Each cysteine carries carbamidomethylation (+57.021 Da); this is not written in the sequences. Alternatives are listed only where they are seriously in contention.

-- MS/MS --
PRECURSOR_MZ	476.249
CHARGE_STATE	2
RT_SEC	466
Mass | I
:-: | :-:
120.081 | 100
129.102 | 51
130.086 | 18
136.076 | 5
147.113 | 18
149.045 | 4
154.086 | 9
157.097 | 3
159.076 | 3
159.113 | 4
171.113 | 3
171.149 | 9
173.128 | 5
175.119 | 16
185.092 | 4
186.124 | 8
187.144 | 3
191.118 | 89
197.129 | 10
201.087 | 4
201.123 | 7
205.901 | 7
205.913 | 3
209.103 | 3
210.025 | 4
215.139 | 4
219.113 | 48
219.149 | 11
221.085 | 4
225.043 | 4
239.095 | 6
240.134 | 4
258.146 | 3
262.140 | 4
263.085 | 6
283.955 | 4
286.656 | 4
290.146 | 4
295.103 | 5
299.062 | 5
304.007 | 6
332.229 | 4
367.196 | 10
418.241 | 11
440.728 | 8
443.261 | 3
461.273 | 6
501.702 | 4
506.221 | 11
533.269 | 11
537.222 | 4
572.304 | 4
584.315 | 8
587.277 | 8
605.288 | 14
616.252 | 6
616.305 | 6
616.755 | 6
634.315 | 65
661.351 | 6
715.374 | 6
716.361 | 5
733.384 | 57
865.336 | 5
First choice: AFVTDRDK
ID confidence: very high, 99%
Modified residues: none; Formula: C41H66N12O14; Intensity explained: 66%; Bonds covered: 7 of 7; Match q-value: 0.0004; Measured neutral mass: 950.483 Da
Identified fragments: immonium F (120.081) | y1-H2O (129.102) | y1-NH3 (130.086) | y1 (147.113) | internal-VT-CO (173.128) | a2 (191.118) | internal-VT (201.123) | b2 (219.113) | y2 (262.140) | y6++ (367.196) | y3 (418.241) | y7++ (440.728) | y4 (533.269) | y5-H2O (616.305) | y5 (634.315) | y6-H2O (715.374) | y6-NH3 (716.361) | y6 (733.384)

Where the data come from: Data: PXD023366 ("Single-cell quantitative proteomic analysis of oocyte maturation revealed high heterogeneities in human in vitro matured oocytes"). Material from Homo sapiens was analysed. Experimental condition: material: oocyte (single cell); time: germinal vesicle stage; treatment: none (immature). Protein cleavage by trypsin. How were the spectra acquired? On Q Exactive HF, using HCD.